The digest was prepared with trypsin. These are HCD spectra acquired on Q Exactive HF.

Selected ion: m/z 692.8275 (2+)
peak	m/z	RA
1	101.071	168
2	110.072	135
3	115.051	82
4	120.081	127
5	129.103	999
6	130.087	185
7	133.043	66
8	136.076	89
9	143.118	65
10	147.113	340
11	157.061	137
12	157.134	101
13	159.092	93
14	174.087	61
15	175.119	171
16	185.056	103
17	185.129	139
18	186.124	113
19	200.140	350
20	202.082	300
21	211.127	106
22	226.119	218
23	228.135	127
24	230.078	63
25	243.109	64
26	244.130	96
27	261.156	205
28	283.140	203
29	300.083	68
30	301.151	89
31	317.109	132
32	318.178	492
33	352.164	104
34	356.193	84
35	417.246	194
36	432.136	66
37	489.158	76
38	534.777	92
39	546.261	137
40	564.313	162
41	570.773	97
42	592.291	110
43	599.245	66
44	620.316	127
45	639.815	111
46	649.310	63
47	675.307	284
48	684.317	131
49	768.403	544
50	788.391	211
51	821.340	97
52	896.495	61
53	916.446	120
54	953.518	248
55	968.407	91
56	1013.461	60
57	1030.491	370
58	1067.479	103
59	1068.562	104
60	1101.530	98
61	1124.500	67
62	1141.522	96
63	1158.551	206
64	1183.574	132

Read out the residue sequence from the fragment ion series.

The precursor has m/z 692.8275 and charge 2+, which gives a neutral mass of 1383.640 Da.

With water plus a proton (19.018) as the starting point, the y ladder from the C-terminus reads:
y1 147.113: +128.095 = K
y2 261.156: +114.043 = N
y3 318.178: +57.022 = G
y4 417.246: +99.068 = V
y5 564.313: +147.067 = F
y7 768.403: +204.090 = a gap that may be F + G (this step gives no order)
y8 896.495: +128.092 = K
y9 953.518: +57.023 = G
y11 1183.574: +230.056 = maybe D + D
Subtract the last y ion from the whole peptide (MH+): 201.07 = a gap that may be N + S (this step gives no order)

Series: b; read from: N-terminus; start: a proton (1.007):
b2 202.082: +201.075 = a gap that may be N + S (this step gives no order)
b3 317.109: +115.027 = maybe D
b4 432.136: +115.027 = D
b5 489.158: +57.022 = G
b? 821.340: +332.182 = an open gap
b? 968.407: +147.067 = F
b? 1067.479: +99.072 = V
b? 1124.500: +57.021 = G
Last b ion to whole peptide (MH+, less water): 242.14 = a gap that may be E + L/I, or K + N (this step gives no order)

Sequence with mass gaps: {201.075}{115.027}DGK{204.090}FVGNK.

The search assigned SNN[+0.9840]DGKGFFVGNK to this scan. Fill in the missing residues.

SN accounts for the 201.075 gap (calc. 201.075).
N[+0.9840] accounts for the 115.027 gap (calc. 115.027).
GF accounts for the 204.090 gap (calc. 204.090).
Calculated mass 1383.642 Da; observed 1383.640 Da.

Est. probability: 99%
Assignments:
120.08,Imm-F
129.10,y1-H2O
130.09,y1-NH3
147.11,y1
174.09,a2
185.06,b2-NH3
186.12,internal-GK
202.08,b2
230.08,internal-NN[+0.9840]
244.13,y2-NH3
261.16,y2
300.08,b3-NH3
301.15,y3-NH3
317.11,b3
318.18,y3
352.16,internal-GFF
356.19,y6^2+
417.25,y4
432.14,b4
489.16,b5
534.78,y10^2+
564.31,y5
592.29,y11^2+
599.25,b6-H2O
649.31,y12^2+
684.32,prec-NH3^2+
768.40,y7
821.34,b8
896.50,y8
953.52,y9
968.41,b9
1067.48,b10
1124.50,b11
1183.57,y11